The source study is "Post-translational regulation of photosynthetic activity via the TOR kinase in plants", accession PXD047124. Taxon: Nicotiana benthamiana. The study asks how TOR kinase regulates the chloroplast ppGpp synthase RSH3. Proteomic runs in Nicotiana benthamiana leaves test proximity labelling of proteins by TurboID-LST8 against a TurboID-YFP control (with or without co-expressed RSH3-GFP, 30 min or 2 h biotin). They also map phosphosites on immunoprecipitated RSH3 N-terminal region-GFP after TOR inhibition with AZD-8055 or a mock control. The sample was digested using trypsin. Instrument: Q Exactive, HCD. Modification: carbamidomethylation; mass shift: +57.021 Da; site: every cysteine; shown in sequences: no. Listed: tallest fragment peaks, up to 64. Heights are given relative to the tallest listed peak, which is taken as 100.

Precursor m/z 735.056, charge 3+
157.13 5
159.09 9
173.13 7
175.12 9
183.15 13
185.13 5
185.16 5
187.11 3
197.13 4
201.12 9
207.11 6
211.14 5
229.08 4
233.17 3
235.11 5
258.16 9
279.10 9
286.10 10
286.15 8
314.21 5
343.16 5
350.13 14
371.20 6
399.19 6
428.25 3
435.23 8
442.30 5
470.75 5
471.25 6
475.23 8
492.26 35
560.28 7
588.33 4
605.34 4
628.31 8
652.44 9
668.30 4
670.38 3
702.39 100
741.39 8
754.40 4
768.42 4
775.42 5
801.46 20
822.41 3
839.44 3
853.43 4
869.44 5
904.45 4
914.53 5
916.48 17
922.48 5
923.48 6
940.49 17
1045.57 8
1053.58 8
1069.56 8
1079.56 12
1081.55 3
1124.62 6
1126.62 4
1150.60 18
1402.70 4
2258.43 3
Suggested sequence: WVGGEVIQAIAYDVPIPGYR [0.99]
Modified residues: none
Elemental formula: C104H155N25O28
Monoisotopic mass: 2202.1473 Da
Explained intensity: 69%
Backbone bonds with an ion: 13 of 19
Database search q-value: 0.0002
Stretches of unproven order: W1-V2, G3-V6, P17-Y19
Fragment ions:
- y6, 702.39
- y4, 492.26
- y7, 801.46
- y10, 1150.60
- b9, 940.49
- y8, 916.48
- internal AYD, 350.13
- internal PI-28, 183.15
- y9, 1079.56
- internal YD, 279.10
- y1, 175.12
- a2, 258.16
- W immonium, 159.09
- y4-17, 475.23
- b6, 628.31
- b7, 741.39
- b2, 286.15
- b10, 1053.58
- internal AY-28, 207.11
- b11, 1124.62
- b9-18 iso1, 923.48
- internal PI, 211.14
- internal AI-28, 157.13
- internal AY, 235.11
- b8, 869.44
- b9-18, 922.48
- internal AI, 185.13
- internal VGGE, 343.16
- y5, 605.34
- b13, 1402.70
- internal VP, 197.13